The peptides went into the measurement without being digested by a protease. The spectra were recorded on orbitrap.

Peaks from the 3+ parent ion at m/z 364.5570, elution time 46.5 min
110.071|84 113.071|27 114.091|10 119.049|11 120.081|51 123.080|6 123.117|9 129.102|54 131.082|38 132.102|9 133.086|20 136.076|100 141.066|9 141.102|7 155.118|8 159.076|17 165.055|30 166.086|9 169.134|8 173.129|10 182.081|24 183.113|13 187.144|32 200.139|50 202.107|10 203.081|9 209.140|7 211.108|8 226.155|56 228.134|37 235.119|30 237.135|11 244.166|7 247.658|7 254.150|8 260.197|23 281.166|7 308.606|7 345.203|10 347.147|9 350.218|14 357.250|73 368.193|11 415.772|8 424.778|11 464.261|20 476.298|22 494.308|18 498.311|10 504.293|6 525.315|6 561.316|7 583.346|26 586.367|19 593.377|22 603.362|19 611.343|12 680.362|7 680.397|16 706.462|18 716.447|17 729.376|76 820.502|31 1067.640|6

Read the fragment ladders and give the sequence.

The precursor is at m/z 364.5570, its charge is 3+, and its neutral mass is 1090.649 Da.

y ions in order from the C-terminus, measured from water plus a proton (19.018):
y1 132.102: +113.084 = L/I
y2 260.197: +128.095 = K
y3 357.250: +97.053 = P
y4 494.308: +137.058 = H
y5 593.377: +99.069 = V
y6 706.462: +113.085 = L/I
y7 820.502: +114.040 = N
From the final y ion to the whole peptide (MH+): 271.15 = an unresolved gap

Reading, N- to C-terminus: <gap 271.15>NLVHPKL (unresolved stretches are given as masses). Read L as L or I.

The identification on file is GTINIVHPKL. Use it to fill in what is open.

Gap 271.15 -> GTI (271.153)
The peptide's calculated mass is 1090.650 Da.

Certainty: confident, 99%
Matched peaks:
Imm-H 110.07
y1-H2O 114.09
a2 131.08
y1 132.10
b2-H2O 141.07
b2 159.08
a3 244.17
y4²⁺ 247.66
b3-H2O 254.15
y2 260.20
IVH internal 350.22
y3 357.25
b4-H2O 368.19
NIVH internal 464.26
y4-H2O 476.30
y4 494.31
y5 593.38
y6 706.46
y7 820.50